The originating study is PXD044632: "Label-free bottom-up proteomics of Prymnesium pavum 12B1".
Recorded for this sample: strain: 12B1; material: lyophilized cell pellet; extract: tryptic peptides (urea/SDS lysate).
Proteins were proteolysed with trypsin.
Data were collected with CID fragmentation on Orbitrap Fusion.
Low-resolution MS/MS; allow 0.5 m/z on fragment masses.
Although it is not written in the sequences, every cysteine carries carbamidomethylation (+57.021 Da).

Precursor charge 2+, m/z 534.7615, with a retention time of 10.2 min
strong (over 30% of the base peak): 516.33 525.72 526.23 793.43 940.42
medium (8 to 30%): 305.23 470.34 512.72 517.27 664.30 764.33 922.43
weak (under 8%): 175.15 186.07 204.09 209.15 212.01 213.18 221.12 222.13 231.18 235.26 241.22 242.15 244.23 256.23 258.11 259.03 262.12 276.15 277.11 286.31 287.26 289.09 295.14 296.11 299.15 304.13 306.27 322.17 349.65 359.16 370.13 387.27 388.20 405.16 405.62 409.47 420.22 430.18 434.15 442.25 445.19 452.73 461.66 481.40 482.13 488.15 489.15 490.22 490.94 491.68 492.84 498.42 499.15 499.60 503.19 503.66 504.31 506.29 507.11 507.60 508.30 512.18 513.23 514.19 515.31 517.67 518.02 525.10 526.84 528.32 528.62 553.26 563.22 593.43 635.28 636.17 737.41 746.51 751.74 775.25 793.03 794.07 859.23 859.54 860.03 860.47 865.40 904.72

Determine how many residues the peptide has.
The peptide has 9 residues.

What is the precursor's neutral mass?
1067.508 Da. Working: subtract the proton mass 1.00728 from the m/z, then multiply by 2.

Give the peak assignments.
186.07 → y2-18
204.09 → y2
258.11 → b2-18
259.03 → b2-17
276.15 → b2
305.23 → y3
387.27 → b3-18
388.20 → b3-17
405.16 → b3
434.15 → y4
488.15 → b4-18
506.29 → b4
507.11 → b4 13C
526.23 → p-18(2+)
563.22 → y5
635.28 → b5
636.17 → b5 13C
664.30 → y6
764.33 → b6
793.43 → y7
865.40 → b7
922.43 → b8
940.42 → y8

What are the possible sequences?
{"KFETEETGK": "99%"}